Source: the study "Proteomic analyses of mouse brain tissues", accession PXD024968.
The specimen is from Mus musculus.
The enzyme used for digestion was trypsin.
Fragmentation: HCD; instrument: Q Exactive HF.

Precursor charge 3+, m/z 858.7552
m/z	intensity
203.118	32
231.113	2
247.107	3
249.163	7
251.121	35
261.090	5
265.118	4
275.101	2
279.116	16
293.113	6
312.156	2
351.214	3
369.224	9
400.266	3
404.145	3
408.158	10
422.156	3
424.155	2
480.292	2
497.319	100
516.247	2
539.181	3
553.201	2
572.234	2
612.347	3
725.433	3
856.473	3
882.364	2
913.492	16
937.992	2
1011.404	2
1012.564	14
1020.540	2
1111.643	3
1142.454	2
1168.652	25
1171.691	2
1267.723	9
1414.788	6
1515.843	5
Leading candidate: FMEYEMDLTFVGVVGMLDPPRK (almost certain)
Elemental formula: C117H180N26O33S3
Theoretical neutral mass: 2573.2368 Da
Error: +2.7 ppm
Share of listed intensity explained: 83%
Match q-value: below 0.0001
Species: Mus musculus
Precursor neutral mass: 2573.244 Da
Peaks accounted for: [(497.319, "y4"), (251.121, "a2"), (1168.652, "y11"), (279.116, "b2"), (913.492, "y8"), (1012.564, "y9"), (408.158, "b3"), (1267.723, "y12"), (249.163, "y4^2"), (1414.788, "y13"), (293.113, "internal EY"), (261.090, "internal ME"), (1515.843, "y14"), (265.118, "internal EY-28"), (351.214, "internal PPR"), (1111.643, "y10"), (612.347, "y5"), (404.145, "internal EYE-18"), (422.156, "internal EYE"), (725.433, "y6"), (856.473, "y7"), (400.266, "y3"), (539.181, "internal YEMD"), (1142.454, "b9-18"), (275.101, "internal EY-18"), (424.155, "internal MEY"), (480.292, "y4-17"), (553.201, "internal MEYE"), (937.992, "y17^2")]